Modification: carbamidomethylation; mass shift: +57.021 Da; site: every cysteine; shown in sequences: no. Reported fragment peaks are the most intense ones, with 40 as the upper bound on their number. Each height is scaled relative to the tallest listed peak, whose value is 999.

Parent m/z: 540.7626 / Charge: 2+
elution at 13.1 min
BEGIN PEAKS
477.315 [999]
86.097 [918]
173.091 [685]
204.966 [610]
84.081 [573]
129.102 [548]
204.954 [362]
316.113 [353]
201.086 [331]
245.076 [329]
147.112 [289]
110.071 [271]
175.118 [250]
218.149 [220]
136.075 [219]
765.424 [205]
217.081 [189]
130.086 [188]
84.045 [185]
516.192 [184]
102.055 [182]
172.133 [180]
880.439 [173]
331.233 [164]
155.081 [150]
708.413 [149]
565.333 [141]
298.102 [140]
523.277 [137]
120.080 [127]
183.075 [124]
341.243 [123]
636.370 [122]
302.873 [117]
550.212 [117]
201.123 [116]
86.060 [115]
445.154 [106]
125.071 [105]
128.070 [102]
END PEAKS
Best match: [+26.0157]-SSDEAYAIAK, probability 0.90
PTMs: an acetaldehyde adduct on the N-terminus; Calculated monoisotopic mass: 1079.5135 Da; From protein: Succinate--CoA ligase [ADP-forming] subunit beta, mitochondrial (Sucla2, Q9Z2I9); Precursor neutral mass: 1079.511 Da
Matched peaks:
147.112: y1+ +K
218.149: y2+ +A
331.233: y3+ +I
565.333: y5+ +YA
636.370: y6+ +A
880.439: y8+ +DE
201.086: b2+ +[+26.0157]-SS
316.113: b3+ +D
445.154: b4+ +E
516.192: b5+ +A
129.102: y1-H2O+
130.086: y1-NH3+
201.123: y2-NH3+
183.075: b2-H2O+
298.102: b3-H2O+
86.060: a1+
173.091: a2+
217.081: internal DE-CO
245.076: internal DE
84.045: imm(E-H2O)
84.081: imm(K-NH3)
86.097: imm(L/I)
102.055: imm(E)
136.075: imm(Y)

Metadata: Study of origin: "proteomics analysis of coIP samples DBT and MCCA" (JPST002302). The sample material stems from Mus musculus. Recorded for this sample: genotype: wild type; treatment: anti-MCCA antibody pull-down. Proteins were cut into peptides with trypsin. Fragmentation: HCD; instrument: Q Exactive.